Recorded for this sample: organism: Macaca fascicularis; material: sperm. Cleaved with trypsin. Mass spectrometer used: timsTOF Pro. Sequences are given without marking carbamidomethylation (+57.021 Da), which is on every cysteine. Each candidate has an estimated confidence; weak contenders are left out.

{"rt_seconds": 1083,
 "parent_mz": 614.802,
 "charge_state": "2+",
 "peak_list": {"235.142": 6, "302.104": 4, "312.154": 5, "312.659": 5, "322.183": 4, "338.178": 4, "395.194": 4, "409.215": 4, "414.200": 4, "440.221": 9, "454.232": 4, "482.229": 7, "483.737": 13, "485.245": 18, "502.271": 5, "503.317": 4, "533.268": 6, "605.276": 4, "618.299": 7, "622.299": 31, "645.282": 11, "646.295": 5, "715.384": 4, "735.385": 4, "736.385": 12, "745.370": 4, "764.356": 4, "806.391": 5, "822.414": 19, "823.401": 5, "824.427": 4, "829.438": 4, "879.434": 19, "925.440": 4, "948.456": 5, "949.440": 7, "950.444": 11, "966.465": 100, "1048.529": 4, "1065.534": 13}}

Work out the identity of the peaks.
y2 322.183, y3 485.245, y4 622.299, y5 735.385, y6 822.414, y7 879.434, y7 2+ 440.221, y8 966.465, y8 2+ 483.737, y9 1065.534, y9 2+ 533.268, y4-NH3 605.276, y8-H2O 948.456, y8-NH3 949.440, a2 235.142, int. SLH 338.178

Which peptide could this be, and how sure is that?
YVSGSLHYFR
Posterior probability: 99%

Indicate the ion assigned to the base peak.
That peak, m/z 966.465, is y8: the last 8 residues (SGSLHYFR), charge 1+.